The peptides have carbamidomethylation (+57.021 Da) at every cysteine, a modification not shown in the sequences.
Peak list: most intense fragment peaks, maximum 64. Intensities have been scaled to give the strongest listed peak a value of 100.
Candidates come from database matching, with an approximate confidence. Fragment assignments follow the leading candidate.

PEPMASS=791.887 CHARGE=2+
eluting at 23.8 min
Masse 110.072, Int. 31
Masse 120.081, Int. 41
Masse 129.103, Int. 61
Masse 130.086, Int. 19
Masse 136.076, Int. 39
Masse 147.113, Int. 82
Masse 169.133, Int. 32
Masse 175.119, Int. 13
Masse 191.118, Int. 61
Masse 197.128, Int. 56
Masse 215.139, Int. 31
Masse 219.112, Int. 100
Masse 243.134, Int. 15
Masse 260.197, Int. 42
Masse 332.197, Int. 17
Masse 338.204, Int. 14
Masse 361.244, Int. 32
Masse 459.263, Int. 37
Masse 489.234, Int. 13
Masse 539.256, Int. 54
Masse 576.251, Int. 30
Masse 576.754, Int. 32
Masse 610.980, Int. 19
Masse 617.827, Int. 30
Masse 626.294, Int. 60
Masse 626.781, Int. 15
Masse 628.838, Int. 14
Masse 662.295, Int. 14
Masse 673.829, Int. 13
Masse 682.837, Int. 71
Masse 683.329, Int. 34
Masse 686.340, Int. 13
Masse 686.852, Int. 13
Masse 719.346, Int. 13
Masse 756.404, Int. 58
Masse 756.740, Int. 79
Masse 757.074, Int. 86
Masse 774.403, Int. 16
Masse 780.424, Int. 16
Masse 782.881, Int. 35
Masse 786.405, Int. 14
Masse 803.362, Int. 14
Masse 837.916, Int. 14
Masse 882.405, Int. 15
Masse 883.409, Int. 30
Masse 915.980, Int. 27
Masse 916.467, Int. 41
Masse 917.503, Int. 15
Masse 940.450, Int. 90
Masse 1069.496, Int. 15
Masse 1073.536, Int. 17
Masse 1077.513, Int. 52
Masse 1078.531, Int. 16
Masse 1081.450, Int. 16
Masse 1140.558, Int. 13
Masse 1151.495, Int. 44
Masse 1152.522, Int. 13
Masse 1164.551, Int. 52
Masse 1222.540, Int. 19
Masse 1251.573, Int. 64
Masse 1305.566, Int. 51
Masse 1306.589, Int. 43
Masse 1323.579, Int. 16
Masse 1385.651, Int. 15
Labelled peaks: immonium H at 110.07; immonium F at 120.08; y_1-18 at 129.10; y_1-17 at 130.09; immonium Y at 136.08; y_1 at 147.11; a_2 at 191.12; int TI-18 at 197.13; int TI at 215.14; b_2 at 219.11; y_2 at 260.20; b_3 at 332.20; y_3 at 361.24; y_9^2 at 539.26; b_10^2 at 576.25; b_10^2 iso1 at 576.75; y_11^2 at 626.29; b_12^2 at 662.30; y_12-18^2 at 673.83; y_12^2 at 682.84; y_7 at 780.42; precursor-18^2 at 782.88; b_7 at 803.36; y_8 at 940.45; y_9 at 1077.51; b_10 at 1151.50; y_10 at 1164.55; b_11 at 1222.54; y_11 at 1251.57; b_12-18 at 1305.57; b_12 at 1323.58
Likeliest peptide: AFLSSHCYNAATIK
ID confidence: very high
Close rivals: none in contention
Mods: only the fixed ones
Elemental formula: C70H107N19O21S
Theoretical neutral mass: 1581.7610 Da
Matched intensity: 62%
Source protein: Inhibitor of Bruton tyrosine kinase (IBTK, Q9P2D0)
Protein positions: 35-48
Protein's organism: Homo sapiens
Observed mass: 1581.759 Da
Order not fixed by the main ion series: A1-F2, Y8-A10

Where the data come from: Biological source: Homo sapiens. Recorded for this sample: run type: fraction series; strain: MHCC97H; material: cells; health: hepatocellular carcinoma; method: Q Exactive, data-dependent LC-MS/MS; fraction: fraction 10. Method used for fragmentation: HCD.